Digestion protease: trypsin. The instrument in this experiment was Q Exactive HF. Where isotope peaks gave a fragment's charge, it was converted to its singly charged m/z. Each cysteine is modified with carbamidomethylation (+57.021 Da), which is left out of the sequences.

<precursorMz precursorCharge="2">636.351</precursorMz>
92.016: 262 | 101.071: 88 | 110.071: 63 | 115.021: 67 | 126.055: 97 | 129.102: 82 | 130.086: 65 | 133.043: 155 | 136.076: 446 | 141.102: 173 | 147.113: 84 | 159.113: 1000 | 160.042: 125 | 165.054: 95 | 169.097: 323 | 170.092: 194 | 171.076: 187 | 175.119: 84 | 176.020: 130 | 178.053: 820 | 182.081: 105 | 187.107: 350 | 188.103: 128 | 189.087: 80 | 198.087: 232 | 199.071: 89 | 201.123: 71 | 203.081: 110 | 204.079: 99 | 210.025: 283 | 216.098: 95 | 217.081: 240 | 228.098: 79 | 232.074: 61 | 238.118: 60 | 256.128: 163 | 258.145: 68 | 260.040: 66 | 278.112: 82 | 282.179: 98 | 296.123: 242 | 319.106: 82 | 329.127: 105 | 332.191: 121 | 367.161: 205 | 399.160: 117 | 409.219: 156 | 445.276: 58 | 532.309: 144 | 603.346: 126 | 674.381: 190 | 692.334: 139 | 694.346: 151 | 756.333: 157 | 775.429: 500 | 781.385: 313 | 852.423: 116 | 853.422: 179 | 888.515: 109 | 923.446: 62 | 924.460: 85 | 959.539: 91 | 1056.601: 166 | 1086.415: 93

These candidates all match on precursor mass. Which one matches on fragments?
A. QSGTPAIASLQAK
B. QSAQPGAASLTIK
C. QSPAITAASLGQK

C = QSPAITAASLGQK. The matched b and y ions number 3 for A, 3 for B and 11 for C.

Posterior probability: 0.99
Fragment annotation: 147.113 (y(1) +K); 332.191 (y(3) +GQ); 445.276 (y(4) +L); 532.309 (y(5) +S); 603.346 (y(6) +A); 674.381 (y(7) +A); 775.429 (y(8) +T); 888.515 (y(9) +I); 959.539 (y(10) +A); 1056.601 (y(11) +P); 216.098 (b(2) +QS); 129.102 (y(1)-H2O); 130.086 (y(1)-NH3); 258.145 (y(2)-NH3); 198.087 (b(2)-H2O); 199.071 (b(2)-NH3); 296.123 (b(3)-NH3); 367.161 (b(4)-NH3); 101.071 (a(1)); 188.103 (a(2)); 238.118 (internal-SPA-H2O); 256.128 (internal-SPA); 282.179 (internal-PAI)